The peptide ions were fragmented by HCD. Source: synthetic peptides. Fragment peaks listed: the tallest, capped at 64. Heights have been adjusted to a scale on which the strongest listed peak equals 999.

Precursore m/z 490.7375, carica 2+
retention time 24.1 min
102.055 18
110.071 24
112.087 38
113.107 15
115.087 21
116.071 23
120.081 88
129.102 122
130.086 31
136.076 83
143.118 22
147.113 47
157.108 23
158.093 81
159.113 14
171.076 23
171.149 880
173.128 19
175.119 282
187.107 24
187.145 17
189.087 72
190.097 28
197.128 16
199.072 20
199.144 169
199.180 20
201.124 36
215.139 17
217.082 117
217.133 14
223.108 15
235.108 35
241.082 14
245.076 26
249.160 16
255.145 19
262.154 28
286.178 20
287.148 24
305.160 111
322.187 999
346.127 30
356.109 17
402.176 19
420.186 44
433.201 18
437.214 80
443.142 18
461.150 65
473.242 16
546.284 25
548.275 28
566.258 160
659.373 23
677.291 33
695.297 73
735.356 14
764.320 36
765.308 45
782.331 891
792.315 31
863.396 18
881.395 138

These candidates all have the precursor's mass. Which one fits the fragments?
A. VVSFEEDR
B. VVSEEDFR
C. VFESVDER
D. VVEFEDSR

VVSEEDFR, labeled B. Tally of matched b and y ions: 6 for A, 9 for B, 2 for C and 5 for D.

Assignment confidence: very high
Assignments: y1 175.119, y2 322.187, y3 437.214, y4 566.258, y5 695.297, y6 782.331, y7 881.395, b2 199.144, b3 286.178, y1-18 157.108, y1-17 158.093, y2-17 305.160, y3-17 420.186, y5-18 677.291, y6-18 764.320, y6-17 765.308, y7-18 863.396, a2 171.149, internal-VS-28 159.113, internal-VS 187.107, internal-SE-28 189.087, internal-SE-18 199.072, internal-SE 217.082, internal-ED 245.076, internal-SEE 346.127, internal-SEED 461.150, imm E 102.055, imm R-17 112.087, imm F 120.081